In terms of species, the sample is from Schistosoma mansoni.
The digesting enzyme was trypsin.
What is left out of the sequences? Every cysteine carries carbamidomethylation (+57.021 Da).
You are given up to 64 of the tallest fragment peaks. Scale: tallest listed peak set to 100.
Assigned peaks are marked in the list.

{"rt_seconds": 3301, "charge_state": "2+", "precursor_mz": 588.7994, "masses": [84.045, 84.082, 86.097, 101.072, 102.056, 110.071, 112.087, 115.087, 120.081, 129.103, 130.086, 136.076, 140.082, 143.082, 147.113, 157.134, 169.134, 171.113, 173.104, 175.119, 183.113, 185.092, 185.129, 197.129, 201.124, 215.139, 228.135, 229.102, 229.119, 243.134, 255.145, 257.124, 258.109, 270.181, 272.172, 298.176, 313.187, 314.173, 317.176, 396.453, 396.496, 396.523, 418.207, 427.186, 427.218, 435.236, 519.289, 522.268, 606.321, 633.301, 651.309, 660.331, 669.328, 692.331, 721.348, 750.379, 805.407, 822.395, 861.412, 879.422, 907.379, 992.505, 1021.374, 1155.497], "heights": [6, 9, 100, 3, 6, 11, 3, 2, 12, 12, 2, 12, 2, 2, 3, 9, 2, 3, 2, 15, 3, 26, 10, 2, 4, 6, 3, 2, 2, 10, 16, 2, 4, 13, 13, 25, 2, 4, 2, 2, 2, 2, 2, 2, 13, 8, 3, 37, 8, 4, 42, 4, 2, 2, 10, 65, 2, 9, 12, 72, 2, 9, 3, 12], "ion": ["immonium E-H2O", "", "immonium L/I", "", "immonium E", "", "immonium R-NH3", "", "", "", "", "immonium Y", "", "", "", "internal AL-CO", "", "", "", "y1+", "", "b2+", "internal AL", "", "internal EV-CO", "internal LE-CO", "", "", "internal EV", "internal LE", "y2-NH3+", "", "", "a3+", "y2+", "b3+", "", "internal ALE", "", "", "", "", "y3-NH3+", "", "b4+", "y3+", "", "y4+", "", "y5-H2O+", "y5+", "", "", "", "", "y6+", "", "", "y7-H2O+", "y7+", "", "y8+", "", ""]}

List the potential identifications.
[Acetyl]-AALEVESYPR 0.99

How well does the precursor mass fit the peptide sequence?
Using the theoretical m/z of 588.7984, one obtains an error of +1.7 ppm.